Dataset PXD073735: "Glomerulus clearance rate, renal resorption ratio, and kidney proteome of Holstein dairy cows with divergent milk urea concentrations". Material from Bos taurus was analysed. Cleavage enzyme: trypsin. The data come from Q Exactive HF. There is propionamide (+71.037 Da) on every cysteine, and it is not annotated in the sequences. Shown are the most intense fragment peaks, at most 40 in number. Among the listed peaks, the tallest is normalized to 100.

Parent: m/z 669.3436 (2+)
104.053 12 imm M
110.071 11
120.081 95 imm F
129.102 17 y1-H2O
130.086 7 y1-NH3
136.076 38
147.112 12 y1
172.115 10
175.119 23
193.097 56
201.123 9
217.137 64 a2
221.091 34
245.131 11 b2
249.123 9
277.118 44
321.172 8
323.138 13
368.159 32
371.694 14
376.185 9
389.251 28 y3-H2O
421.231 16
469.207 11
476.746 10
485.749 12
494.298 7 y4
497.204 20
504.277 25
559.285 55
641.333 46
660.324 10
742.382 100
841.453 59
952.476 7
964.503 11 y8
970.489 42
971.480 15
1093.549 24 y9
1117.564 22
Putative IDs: {"MLEENNLSFLK": "probable, 90%"}
Mods: none
Precursor mass error: +2.2 ppm
Backbone bonds with an ion: 4 of 10
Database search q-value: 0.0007
From protein: Caspase-8 (CASP8, Q2LGB8)
Location: 53-63
Measured neutral mass: 1336.673 Da
Stretches of unproven order: M1-L2, E4-L7, S8-L10